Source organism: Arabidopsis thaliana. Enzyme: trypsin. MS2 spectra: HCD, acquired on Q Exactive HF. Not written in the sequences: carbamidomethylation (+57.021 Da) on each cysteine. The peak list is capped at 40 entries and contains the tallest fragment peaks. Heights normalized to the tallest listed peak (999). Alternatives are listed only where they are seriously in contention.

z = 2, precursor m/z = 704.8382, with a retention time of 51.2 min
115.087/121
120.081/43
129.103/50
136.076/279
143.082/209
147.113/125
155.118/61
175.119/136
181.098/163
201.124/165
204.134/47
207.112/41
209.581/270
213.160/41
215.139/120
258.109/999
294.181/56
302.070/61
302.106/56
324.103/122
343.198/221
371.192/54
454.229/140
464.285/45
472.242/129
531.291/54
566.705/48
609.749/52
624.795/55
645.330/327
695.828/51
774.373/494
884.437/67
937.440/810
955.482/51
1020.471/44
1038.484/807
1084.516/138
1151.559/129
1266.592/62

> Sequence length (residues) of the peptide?
12 residues in total.

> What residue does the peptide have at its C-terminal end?
Arginine (R).

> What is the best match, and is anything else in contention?
* AADLTYENENLR (prob. 99%)

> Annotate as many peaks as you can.
  115.087 a(2)
  136.076 Imm-Y
  143.082 b(2)
  175.119 y(1)
  215.139 LT internal
  258.109 b(3)
  343.198 a(4)
  371.192 b(4)
  454.229 b(5)-H2O
  472.242 b(5)
  531.291 y(4)
  624.795 y(10)-H2O^2
  645.330 y(5)
  695.828 precursor-H2O^2
  774.373 y(6)
  937.440 y(7)
  1020.471 y(8)-H2O
  1038.484 y(8)
  1151.559 y(9)
  1266.592 y(10)

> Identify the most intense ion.
The peak at m/z 258.109 is assigned to b(3), which represents the first 3 residues (AAD), charge 1+.